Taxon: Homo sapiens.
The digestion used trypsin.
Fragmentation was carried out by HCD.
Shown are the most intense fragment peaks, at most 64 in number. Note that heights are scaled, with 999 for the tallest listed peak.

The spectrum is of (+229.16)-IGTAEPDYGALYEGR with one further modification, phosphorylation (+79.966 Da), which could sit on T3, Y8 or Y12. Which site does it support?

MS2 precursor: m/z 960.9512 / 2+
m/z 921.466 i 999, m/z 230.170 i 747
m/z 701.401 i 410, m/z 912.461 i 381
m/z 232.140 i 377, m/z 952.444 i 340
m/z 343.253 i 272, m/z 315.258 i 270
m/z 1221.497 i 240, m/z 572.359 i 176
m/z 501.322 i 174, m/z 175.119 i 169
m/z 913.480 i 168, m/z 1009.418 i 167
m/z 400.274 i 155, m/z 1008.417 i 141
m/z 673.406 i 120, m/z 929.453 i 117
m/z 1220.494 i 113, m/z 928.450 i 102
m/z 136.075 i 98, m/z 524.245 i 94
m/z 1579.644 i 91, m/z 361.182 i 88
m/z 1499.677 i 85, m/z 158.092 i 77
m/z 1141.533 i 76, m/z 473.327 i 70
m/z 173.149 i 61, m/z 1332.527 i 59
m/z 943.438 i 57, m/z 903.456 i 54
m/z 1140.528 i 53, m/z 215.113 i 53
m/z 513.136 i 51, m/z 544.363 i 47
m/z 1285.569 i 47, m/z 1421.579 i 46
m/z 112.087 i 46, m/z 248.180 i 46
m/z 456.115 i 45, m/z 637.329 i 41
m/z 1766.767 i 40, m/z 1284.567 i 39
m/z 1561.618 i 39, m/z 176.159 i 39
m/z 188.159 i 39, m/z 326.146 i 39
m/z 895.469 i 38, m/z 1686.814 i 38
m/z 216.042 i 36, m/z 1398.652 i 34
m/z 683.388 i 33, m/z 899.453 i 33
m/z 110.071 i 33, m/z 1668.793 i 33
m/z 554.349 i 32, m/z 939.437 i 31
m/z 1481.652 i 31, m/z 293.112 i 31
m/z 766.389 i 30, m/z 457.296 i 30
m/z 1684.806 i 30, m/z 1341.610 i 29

The modification must be on Y8, not on Y12, to fit y4 at 524.245, y5 at 637.329 and b10 at 1284.567. b3 at 501.322, b4 at 572.359 and b5 at 701.401 can be matched with the modification on Y8, but not with it on T3. The location is Y8: (+229.16)-IGTAEPDY(+79.97)GALYEGR.

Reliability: 0.99
Fragment annotation:
m/z 175.119: y1
m/z 232.140: y2
m/z 361.182: y3
m/z 524.245: y4
m/z 637.329: y5
m/z 1008.417: y8
m/z 1220.494: y10
m/z 343.253: b1
m/z 400.274: b2
m/z 501.322: b3
m/z 572.359: b4
m/z 701.401: b5
m/z 913.480: b7
m/z 1284.567: b10
m/z 158.092: y1-NH3
m/z 215.113: y2-NH3
m/z 1561.618: y14-NH3
m/z 554.349: b4-H2O
m/z 683.388: b5-H2O
m/z 895.469: b7-H2O
m/z 315.258: a1
m/z 473.327: a3
m/z 544.363: a4
m/z 673.406: a5
m/z 293.112: internal-YE
m/z 456.115: internal-PDY(+79.97)
m/z 513.136: internal-PDY(+79.97)G
m/z 112.087: immonium R-NH3
m/z 136.075: immonium Y
m/z 216.042: immonium Y(ph)
m/z 230.170: intact tag
m/z 1009.418: y8 iso1
m/z 1285.569: b10 iso1